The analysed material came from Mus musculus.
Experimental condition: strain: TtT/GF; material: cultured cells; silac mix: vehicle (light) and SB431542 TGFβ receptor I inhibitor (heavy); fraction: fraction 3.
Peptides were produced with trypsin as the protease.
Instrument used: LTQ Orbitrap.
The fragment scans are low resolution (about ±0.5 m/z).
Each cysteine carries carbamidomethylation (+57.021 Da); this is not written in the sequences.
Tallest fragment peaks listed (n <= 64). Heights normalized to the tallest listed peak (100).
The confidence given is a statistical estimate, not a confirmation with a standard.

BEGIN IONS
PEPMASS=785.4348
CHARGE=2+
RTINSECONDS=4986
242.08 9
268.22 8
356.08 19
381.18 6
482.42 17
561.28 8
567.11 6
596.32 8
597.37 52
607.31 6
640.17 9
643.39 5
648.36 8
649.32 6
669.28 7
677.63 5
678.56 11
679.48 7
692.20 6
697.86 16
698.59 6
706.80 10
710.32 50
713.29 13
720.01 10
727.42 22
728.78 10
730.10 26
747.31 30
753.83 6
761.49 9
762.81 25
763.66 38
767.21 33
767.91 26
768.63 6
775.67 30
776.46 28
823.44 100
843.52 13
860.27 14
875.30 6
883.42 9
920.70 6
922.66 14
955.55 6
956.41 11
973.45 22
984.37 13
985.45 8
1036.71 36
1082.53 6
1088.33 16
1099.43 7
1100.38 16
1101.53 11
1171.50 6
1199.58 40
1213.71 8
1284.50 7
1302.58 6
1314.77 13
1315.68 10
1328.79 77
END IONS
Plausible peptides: {"IQEYNVLLDTLSR(+6)": 0.99}
Molecular formula: C63[13C]6H114N18O23; Explained intensity: 53%; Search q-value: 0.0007
Assignments:
242.08 → b2
268.22 → y2
381.18 → y3
482.42 → y4
597.37 → y5
648.36 → b5
692.20 → y6-H2O
710.32 → y6
720.01 → y12-H2O++
728.78 → y12++
747.31 → b6
823.44 → y7
843.52 → b7-NH3
860.27 → b7
922.66 → y8
955.55 → b8-H2O
956.41 → b8-NH3
973.45 → b8
1036.71 → y9
1088.33 → b9
1171.50 → b10-H2O
1199.58 → y10
1284.50 → b11-H2O
1302.58 → b11
1328.79 → y11